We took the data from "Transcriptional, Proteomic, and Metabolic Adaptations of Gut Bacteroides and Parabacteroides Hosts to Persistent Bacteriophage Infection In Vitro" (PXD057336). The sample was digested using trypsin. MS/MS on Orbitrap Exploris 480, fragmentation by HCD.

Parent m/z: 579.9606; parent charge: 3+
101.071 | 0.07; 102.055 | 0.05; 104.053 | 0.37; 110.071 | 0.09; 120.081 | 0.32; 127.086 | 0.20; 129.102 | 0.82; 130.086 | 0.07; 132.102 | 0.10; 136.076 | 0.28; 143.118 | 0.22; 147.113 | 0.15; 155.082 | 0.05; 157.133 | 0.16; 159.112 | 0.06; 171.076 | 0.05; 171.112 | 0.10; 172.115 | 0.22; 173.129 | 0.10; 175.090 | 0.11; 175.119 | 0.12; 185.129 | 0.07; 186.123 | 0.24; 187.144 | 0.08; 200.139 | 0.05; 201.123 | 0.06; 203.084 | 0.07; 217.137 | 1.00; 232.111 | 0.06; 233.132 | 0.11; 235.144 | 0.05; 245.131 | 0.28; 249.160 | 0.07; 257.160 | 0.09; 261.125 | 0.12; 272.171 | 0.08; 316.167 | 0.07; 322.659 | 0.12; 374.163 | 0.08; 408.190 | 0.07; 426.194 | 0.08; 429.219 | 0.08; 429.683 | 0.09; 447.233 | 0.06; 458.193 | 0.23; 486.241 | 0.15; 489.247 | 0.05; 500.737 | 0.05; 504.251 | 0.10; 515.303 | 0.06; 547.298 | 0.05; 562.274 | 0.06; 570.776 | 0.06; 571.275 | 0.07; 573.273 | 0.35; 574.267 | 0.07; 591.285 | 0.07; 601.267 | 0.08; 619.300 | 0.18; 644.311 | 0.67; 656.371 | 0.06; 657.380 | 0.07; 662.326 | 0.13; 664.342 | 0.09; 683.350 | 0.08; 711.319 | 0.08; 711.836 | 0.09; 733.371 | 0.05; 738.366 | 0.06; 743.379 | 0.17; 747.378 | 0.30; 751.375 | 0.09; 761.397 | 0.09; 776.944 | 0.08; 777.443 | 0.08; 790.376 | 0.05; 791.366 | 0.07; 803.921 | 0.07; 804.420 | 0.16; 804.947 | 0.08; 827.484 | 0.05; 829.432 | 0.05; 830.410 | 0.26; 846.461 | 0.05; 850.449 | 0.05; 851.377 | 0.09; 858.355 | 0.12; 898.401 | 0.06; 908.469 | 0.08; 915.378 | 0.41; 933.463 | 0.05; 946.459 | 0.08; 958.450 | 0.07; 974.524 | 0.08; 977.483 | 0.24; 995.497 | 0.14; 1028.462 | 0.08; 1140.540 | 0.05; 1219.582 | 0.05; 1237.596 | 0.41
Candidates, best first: unknown
Precursor neutral mass: 1736.860 Da